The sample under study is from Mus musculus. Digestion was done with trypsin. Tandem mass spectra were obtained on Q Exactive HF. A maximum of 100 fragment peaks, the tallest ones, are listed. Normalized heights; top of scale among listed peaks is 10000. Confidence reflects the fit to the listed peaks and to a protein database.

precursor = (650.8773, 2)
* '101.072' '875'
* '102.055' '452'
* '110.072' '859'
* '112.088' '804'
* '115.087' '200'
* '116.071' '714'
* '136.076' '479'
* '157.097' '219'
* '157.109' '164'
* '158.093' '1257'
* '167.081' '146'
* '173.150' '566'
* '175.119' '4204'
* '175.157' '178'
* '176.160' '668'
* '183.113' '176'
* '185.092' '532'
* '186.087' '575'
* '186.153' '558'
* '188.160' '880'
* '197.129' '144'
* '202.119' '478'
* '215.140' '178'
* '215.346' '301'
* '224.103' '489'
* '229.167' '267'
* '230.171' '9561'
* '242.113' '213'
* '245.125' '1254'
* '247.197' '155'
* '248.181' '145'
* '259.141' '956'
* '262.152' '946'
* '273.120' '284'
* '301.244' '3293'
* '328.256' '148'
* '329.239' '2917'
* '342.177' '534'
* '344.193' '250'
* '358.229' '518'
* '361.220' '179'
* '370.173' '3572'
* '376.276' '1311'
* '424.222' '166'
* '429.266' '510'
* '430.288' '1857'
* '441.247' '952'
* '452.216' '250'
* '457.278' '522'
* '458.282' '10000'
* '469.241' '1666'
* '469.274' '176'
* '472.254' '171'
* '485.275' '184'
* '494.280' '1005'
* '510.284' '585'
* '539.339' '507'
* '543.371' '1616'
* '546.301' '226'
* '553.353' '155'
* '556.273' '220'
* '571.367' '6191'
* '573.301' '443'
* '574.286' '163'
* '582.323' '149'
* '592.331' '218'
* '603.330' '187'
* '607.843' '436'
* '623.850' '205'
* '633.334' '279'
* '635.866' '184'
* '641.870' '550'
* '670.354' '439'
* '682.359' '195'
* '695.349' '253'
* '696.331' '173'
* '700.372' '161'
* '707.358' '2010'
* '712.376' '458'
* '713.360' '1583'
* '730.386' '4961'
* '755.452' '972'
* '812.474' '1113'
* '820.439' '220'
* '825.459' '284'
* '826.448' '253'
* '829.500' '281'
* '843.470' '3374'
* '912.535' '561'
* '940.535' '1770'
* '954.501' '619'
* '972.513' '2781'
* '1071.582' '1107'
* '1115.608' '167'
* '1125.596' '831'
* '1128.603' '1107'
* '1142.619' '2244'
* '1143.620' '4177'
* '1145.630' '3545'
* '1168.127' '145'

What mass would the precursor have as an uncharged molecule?
Computed: 1299.740 Da. Method: (m/z − 1.00728) × 2.

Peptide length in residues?
A total of 10 residues.

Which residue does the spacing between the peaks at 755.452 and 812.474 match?
A difference of 57.022 is observed; it matches glycine (G), residue mass 57.021.

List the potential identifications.
(+229.16)-VEIPSGQVSR [near certain]

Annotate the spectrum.
ion	m/z
Imm-Q	101.072
Imm-E	102.055
Imm-R-NH3	112.088
PS-CO internal	157.097
y1-H2O	157.109
y1-NH3	158.093
PS-H2O internal	167.081
y1	175.119
PS internal	185.092
GQ internal	186.087
PSG-H2O internal	224.103
cleaved tag	230.171
PSG internal	242.113
y2-NH3	245.125
y2	262.152
SGQ internal	273.120
a1	301.244
b1	329.239
y3-NH3	344.193
y3	361.220
PSGQ internal	370.173
a2	430.288
b2	458.282
PSGQV internal	469.241
y4-NH3	472.254
a3	543.371
y5	546.301
b3-H2O	553.353
PSGQVS internal	556.273
b3	571.367
y6	633.334
precursor-H2O++	641.870
y7-H2O	712.376
y7-NH3	713.360
y7	730.386
b5	755.452
b6	812.474
y8-H2O	825.459
y8-NH3	826.448
y8	843.470
a7	912.535
b7	940.535
y9-H2O	954.501
y9	972.513

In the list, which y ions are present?
y1, y2, y3, y5, y6, y7, y8 and y9.

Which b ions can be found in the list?
b1, b2, b3, b5, b6 and b7.